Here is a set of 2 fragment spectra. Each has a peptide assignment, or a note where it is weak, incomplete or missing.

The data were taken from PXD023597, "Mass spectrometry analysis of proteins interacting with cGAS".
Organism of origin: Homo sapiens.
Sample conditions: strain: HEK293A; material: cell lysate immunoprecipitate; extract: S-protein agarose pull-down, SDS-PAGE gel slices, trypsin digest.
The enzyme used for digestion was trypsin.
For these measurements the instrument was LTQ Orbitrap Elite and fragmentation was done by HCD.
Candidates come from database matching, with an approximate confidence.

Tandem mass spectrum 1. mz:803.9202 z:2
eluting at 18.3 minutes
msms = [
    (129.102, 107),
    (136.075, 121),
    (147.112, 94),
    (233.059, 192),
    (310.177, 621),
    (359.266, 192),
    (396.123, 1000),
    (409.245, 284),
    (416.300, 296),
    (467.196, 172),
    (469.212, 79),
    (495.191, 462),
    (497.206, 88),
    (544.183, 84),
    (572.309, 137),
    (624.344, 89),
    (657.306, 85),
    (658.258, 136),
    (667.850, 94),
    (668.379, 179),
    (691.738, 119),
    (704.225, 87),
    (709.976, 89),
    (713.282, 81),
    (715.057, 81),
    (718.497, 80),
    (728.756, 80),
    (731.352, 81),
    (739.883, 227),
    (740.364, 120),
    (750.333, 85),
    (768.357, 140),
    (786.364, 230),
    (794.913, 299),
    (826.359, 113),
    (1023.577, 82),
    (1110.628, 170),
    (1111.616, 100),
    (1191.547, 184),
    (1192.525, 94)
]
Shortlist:
1. SGGASHSELIHN[Deamidated]LRK [firm]
Molecular formula: C67H111N23O23 | Precursor mass error: +2.2 ppm | Matched intensity: 28% | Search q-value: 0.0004 | Source protein: Protein-L-isoaspartate(D-aspartate) O-methyltransferase (PCMT1, P22061) | Observed mass: 1605.826 Da | Residues whose order the peaks leave open: S1-A4, H11-N12, L13-R14
Ions assigned: y1-H2O = 129.102, y1 = 147.112, y3 = 416.300, a6 = 469.212, b6 = 497.206, y10(2+) = 624.344, y11(2+) = 667.850, y5 = 668.379, b8 = 713.282, prec-H2O(2+) = 794.913, b9 = 826.359, y8 = 1023.577, y9 = 1110.628, b12 = 1191.547

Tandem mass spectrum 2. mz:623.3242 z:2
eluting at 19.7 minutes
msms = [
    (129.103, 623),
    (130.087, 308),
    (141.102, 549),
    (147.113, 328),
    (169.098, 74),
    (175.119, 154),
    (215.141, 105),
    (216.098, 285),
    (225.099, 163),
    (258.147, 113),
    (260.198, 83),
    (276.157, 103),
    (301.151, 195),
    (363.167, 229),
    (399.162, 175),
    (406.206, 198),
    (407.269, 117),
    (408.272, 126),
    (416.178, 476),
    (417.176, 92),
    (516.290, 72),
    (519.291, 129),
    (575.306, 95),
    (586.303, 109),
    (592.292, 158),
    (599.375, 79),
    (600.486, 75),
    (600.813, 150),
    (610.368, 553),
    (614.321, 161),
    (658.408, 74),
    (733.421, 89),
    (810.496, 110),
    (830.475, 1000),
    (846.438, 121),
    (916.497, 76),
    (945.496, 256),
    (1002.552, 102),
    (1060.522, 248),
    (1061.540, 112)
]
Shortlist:
1. [Carbamidomethyl]-KDDPTLLSSGR [tentative]
2. K[Carbamidomethyl]DDPTLLSSGR [speculative]
Source protein: Protein-L-isoaspartate(D-aspartate) O-methyltransferase (PCMT1, P22061) | Observed mass: 1244.634 Da
Ions assigned, taking the likeliest candidate: y1 = 175.119, b2 = 301.151, y4 = 406.206, b3 = 416.178, y5 = 519.291, prec-H2O(2+) = 614.321, y7 = 733.421, y8 = 830.475, y9 = 945.496, y10 = 1060.522